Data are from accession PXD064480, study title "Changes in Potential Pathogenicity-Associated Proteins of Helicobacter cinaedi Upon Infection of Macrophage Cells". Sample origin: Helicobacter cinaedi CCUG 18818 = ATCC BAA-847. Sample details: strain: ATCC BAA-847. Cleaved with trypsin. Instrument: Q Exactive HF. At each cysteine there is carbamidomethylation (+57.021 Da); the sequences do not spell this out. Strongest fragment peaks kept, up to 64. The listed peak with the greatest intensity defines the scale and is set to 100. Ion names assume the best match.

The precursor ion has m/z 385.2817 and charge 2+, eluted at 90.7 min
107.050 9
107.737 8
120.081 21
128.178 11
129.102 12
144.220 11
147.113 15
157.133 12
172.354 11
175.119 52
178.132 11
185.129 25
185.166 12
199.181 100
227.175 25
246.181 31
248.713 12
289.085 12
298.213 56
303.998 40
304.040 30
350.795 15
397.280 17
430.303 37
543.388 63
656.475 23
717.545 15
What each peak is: 147.113 (y1 +K), 246.181 (y2 +V), 430.303 (y4 +AL), 543.388 (y5 +I), 656.475 (y6 +L), 227.175 (b2 +LL), 129.102 (y1-H2O), 199.181 (a2), 157.133 (int. IA-CO), 185.129 (int. IA), 298.213 (int. LIA), 397.280 (int. IALV)
Putative peptide: LLIALVK, 0.90; alternatively LLLGLLK, 0.10
Calculated monoisotopic mass: 768.5473 Da | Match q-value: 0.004 | Protein match: Isoleucine--tRNA ligase (ileS, A0AAI8MPZ0) | Taxon: Helicobacter cinaedi | Stretches of unproven order: A4-L5